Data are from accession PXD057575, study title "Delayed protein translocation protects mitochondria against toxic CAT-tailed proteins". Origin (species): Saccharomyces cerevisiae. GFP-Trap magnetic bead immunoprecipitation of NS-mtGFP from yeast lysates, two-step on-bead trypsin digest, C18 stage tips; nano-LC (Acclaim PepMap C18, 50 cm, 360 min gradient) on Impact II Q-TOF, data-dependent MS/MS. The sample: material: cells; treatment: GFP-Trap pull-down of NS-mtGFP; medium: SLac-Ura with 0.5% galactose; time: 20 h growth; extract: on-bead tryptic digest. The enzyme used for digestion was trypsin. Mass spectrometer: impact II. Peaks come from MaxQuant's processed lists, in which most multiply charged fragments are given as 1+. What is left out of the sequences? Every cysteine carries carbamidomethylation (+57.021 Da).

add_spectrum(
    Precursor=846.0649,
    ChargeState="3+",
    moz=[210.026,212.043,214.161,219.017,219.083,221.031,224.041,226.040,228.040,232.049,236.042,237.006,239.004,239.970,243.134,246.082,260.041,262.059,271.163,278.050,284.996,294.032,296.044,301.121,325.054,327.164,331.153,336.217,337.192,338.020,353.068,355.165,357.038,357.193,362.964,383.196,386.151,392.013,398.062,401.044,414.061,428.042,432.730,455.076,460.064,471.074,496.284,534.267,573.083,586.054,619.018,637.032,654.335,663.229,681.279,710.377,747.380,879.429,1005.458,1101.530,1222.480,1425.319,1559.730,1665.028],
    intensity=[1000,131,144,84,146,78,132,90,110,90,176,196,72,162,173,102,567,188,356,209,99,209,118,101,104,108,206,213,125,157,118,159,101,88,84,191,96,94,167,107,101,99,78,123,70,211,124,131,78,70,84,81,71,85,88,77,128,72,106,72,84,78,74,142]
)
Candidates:
1. EVPGVEIMTSSCQLEENVMEVR 60%
Precursor neutral mass: 2535.173 Da
Fragment assignments:
534.27  y4
747.38  y6
1005.46  y8
383.20  b4
1101.53  y9-NH3